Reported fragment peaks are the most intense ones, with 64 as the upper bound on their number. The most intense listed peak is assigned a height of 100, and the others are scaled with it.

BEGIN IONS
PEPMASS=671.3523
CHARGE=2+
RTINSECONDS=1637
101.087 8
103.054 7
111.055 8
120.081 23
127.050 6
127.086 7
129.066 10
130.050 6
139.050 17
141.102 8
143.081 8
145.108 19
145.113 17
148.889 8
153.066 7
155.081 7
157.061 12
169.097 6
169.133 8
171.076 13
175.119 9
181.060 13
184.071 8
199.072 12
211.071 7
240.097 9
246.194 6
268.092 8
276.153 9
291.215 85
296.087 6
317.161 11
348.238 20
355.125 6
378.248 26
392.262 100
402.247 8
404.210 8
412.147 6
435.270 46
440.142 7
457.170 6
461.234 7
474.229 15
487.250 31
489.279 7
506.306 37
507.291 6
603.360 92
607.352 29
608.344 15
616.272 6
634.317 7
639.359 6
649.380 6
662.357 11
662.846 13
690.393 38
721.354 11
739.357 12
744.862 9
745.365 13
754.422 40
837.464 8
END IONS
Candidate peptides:
- (+144.10)-MQTFSPAGSK(+144.10) (99%)
Formula: C53[13C]6H96N14[15N]2O17S | Precursor mass error: -7.6 ppm | Explained intensity: 47% | Bond coverage: 9 of 9 | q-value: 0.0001 | Organism: Homo sapiens | Observed mass: 1340.690 Da
Fragment ions: y1 at 291.22 | y2 at 378.25 | y3 at 435.27 | y4 at 506.31 | y5 at 603.36 | y6 at 690.39 | y7 at 837.46 | b1 at 276.15 | b2 at 404.21 | b5 at 739.36 | y4-NH3 at 489.28 | b3-H2O at 487.25 | b4-H2O at 634.32 | b5-H2O at 721.35 | parent-H2O++ at 662.36 | parent-NH3++ at 662.85 | int(AG) at 129.07 | int(PA-CO) at 141.10 | int(PA) at 169.10 | Imm-F at 120.08

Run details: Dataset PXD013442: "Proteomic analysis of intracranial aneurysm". Sampled organism(s): Homo sapiens. Sample details: material: brain vessel tissue; groups in itraq mix: control and three intracranial aneurysm subgroups (pooled). The proteins were cleaved with trypsin. Acquired on LTQ Orbitrap with HCD.